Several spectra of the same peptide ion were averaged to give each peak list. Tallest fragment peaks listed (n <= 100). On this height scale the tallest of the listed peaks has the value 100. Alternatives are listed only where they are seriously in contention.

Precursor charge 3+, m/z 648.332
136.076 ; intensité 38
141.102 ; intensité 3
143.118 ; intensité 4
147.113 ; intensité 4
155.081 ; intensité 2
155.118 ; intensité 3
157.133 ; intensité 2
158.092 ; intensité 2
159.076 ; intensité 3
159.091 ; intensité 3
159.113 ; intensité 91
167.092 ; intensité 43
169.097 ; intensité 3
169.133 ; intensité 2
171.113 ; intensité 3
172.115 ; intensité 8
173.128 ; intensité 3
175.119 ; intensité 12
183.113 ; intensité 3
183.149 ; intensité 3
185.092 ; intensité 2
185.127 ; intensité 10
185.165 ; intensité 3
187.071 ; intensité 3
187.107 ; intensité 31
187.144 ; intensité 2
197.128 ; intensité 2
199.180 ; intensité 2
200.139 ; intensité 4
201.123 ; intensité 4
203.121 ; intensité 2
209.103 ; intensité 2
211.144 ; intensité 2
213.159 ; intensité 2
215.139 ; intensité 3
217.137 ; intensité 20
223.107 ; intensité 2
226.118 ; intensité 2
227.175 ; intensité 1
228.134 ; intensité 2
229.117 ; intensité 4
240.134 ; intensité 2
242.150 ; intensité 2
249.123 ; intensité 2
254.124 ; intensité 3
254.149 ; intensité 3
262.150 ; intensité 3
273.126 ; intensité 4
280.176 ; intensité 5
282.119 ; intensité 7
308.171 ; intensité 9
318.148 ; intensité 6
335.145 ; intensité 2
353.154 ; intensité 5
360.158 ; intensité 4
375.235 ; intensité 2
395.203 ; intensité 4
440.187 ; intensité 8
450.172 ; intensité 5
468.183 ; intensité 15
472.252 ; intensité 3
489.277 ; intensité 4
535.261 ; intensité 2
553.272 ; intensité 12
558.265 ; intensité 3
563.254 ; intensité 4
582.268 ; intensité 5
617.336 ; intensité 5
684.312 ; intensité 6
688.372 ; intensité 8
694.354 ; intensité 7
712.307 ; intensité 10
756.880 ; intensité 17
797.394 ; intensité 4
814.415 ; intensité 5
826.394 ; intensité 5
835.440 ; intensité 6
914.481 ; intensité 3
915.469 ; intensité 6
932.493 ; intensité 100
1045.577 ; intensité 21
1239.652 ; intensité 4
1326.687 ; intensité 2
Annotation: y1 +R = 175.12 | y2 +S = 262.15 | y3 +I = 375.24 | y4 +N = 489.28 | y5 +Q = 617.34 | y6 +A = 688.37 | y7 +F = 835.44 | y8 +P = 932.49 | y9 +L = 1045.58 | y10 +H(+57.02) = 1239.65 | y13 2+ +DAS = 756.88 | b2 +SV = 187.11 | b3 +M = 318.15 | y1-NH3 = 158.09 | y4-NH3 = 472.25 | y8-H2O = 914.48 | y8-NH3 = 915.47 | b2-H2O = 169.10 | a2 = 159.11 | internal-AS = 159.08 | internal-IS-CO = 173.13 | internal-IS-H2O = 183.11 | internal-LP-CO = 183.15 | internal-DA = 187.07 | internal-NI-CO = 200.14 | internal-IS = 201.12 | internal-LP = 211.14 | internal-NI = 228.13 | internal-ID = 229.12 | internal-SH(+57.02)-CO = 254.12 | internal-H(+57.02)L-CO = 280.18 | internal-SH(+57.02) = 282.12 | internal-H(+57.02)L = 308.17 | internal-ASH(+57.02)-H2O = 335.15 | internal-ASH(+57.02) = 353.15 | internal-MID = 360.16 | internal-SH(+57.02)L = 395.20 | internal-DASH(+57.02) = 468.18 | internal-PFAQN = 558.27
Potential peptides:
* SVMIDASH(+57.02)LPFAQNISR | 0.98
Chemical formula: C84H135N25O26S | Share of listed intensity explained: 62% | Cleavages seen: 13 of 16 | Source protein: D-tagatose-1,6-bisphosphate aldolase subunit GatY (gatY, P0C8J6) | Location: 100-116 | Protein's organism: Escherichia coli | Order taken from the database: S1-V2, D5-S7

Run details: The sample is from Escherichia coli. Note that fragmentation was by HCD.